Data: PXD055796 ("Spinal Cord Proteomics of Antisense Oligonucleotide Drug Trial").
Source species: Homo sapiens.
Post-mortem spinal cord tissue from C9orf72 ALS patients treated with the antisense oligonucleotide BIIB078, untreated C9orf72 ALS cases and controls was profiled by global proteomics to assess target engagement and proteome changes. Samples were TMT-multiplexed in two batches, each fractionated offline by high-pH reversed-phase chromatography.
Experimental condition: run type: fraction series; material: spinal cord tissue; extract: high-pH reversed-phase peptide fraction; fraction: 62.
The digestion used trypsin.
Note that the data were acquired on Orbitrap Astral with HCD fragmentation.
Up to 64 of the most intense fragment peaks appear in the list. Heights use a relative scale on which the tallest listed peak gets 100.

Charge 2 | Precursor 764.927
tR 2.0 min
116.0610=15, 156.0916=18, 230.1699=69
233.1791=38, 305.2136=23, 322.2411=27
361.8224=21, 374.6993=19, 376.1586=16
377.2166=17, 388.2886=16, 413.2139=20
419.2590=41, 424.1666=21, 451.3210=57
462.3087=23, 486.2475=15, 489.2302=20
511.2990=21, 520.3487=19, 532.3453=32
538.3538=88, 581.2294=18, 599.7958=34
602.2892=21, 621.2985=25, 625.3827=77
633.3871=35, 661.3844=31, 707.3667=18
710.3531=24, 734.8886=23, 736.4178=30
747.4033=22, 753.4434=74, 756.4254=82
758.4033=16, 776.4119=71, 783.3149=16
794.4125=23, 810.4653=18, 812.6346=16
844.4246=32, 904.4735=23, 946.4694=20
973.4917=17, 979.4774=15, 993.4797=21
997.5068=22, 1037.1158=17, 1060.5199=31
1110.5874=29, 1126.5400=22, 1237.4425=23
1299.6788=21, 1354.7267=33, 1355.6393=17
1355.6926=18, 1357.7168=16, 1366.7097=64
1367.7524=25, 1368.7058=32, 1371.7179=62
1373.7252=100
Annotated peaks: 305.2136 [cleaved tag], 419.2590 [b1], 451.3210 [y1], 520.3487 [y2-H2O], 532.3453 [b2], 538.3538 [y2], 625.3827 [y3], 633.3871 [a3], 661.3844 [b3], 736.4178 [y4-NH3], 753.4434 [y4], 756.4254 [p-NH3 2+], 758.4033 [b4-H2O], 776.4119 [b4], 904.4735 [b5], 973.4917 [b6-H2O], 997.5068 [y6], 1060.5199 [b7-H2O], 1110.5874 [y7]
Ranked matches: {"[TMTpro]-NLEDQSSK[TMTpro]": "99%"}
Mods: a TMTpro tag on the N-terminus and a TMTpro tag on K8 | Molecular formula: C52[13C]14H111N13[15N]4O23 | Monoisotopic mass: 1527.8390 Da | Intensity explained: 41% | Organism: Homo sapiens | Observed mass: 1527.839 Da | Stretches of unproven order: none